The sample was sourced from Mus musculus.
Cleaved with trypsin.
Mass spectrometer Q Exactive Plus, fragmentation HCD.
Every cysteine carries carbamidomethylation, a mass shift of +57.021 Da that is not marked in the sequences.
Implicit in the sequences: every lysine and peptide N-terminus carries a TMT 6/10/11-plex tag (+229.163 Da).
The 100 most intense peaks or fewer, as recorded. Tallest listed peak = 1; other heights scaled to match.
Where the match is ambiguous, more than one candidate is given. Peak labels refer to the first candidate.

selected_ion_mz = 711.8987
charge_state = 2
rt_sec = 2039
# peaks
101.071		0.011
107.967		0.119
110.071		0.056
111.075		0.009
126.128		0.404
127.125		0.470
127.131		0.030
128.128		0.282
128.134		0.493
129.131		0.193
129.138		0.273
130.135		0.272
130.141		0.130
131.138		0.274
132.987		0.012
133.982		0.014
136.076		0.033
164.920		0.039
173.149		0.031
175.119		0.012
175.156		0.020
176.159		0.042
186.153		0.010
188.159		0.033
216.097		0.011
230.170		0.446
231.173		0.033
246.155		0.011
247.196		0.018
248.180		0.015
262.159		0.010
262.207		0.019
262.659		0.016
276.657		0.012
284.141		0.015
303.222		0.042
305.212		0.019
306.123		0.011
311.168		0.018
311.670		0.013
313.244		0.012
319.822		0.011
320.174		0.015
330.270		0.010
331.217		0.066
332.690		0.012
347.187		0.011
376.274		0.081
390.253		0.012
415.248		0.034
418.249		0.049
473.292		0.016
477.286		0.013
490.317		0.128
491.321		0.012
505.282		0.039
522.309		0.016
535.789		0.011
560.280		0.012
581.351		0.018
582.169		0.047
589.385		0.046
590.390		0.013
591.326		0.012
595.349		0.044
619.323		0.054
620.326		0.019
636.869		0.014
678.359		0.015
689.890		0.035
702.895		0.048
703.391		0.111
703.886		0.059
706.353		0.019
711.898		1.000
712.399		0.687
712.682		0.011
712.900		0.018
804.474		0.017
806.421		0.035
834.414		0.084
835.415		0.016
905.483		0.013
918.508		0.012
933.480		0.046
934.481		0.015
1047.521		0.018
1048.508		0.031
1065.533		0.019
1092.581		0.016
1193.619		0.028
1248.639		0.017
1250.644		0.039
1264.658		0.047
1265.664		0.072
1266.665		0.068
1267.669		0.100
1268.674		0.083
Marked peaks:
y1 +K: 376.27
y2 +N: 490.32
y3 +V: 589.39
y5 +SQ: 804.47
y6 +N: 918.51
y8 +SS: 1092.58
b1 +T: 331.22
b2 +S: 418.25
b3 +S: 505.28
b4 +N: 619.32
b5 +S: 706.35
b6 +Q: 834.41
b7 +V: 933.48
b8 +N: 1047.52
y2-NH3: 473.29
a1: 303.22
a2: 390.25
a3: 477.29
a4: 591.33
a5: 678.36
a6: 806.42
a7: 905.48
p-H2O++: 702.90
p-NH3++: 703.39
p++: 711.90
imm(Q): 101.07
tag ion: 230.17
reporter: 126.13
reporter: 127.13
reporter: 127.13
reporter: 128.13
reporter: 128.13
reporter: 129.13
reporter: 129.14
reporter: 130.14
reporter: 130.14
reporter: 131.14
tag ion 13C: 231.17
y2 13C: 491.32
y3 13C: 590.39
b4 13C: 620.33
p-NH3++ 13C: 703.89
p++ 13C: 712.40
p++ 13C2: 712.90
b6 13C: 835.42
b7 13C: 934.48
Putative IDs:
1. TSSNSQVNK - 99%
Chemical formula: C53[13C]8H105N15[15N]2O21
Protein match: Serine incorporator 3 (Serinc3, Q9QZI9)
Location: 355-363
Taxon: Mus musculus
Observed mass: 1421.783 Da
Order taken from the database: none